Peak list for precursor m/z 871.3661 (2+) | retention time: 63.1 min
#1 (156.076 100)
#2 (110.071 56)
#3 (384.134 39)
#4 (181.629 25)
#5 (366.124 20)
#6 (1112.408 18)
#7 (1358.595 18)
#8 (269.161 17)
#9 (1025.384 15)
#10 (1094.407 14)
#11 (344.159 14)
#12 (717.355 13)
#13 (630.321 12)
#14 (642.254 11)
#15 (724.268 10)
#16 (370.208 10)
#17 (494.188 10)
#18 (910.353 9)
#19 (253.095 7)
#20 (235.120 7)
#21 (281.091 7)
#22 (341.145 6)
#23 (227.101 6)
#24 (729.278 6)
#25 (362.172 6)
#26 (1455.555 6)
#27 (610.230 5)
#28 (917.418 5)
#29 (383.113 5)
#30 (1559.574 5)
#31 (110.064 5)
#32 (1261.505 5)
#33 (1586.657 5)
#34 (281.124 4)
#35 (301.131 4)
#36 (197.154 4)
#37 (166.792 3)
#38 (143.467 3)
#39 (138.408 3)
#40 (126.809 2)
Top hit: MDHPENWDSPYTLH [0.99]
Molecular formula: C77H104N20O25S; Explained intensity: 82%; Backbone bonds with an ion: 9 of 13; Protein: Geranylgeranyl diphosphate reductase, chloroplastic (CHLP, Q9CA67); Location: 173-186; Taxon: Arabidopsis thaliana; Observed mass: 1740.718 Da; Specificity: one end was not made by the enzyme; Stretches of unproven order: M1-H3, P4-E5, P10-Y11
Ions assigned:
mz,ion
156.076,y1
110.071,imm. H
384.134,b3
366.124,b3-H2O
1112.408,b9
1358.595,y11
269.161,y2
1025.384,b8
1094.407,b9-H2O
344.159,int PYT-H2O
717.355,y6
630.321,y5
642.254,int PENWD
724.268,b6
370.208,y3
910.353,b7
235.120,int HP
341.145,int PEN
227.101,int PE
729.278,int PENWDS
362.172,int PYT
1455.555,b12-H2O
610.230,b5
1586.657,b13
301.131,int NW

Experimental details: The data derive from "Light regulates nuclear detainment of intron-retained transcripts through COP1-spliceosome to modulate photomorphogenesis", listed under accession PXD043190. The sample was prepared from Arabidopsis thaliana. Conditions of this sample: genotype: DCS2 overexpression (YFP tag); treatment: immunoprecipitation bait DCS2 (YFP tag). Proteolysis: trypsin. Fragmentation was carried out by HCD, with Orbitrap Fusion as the instrument.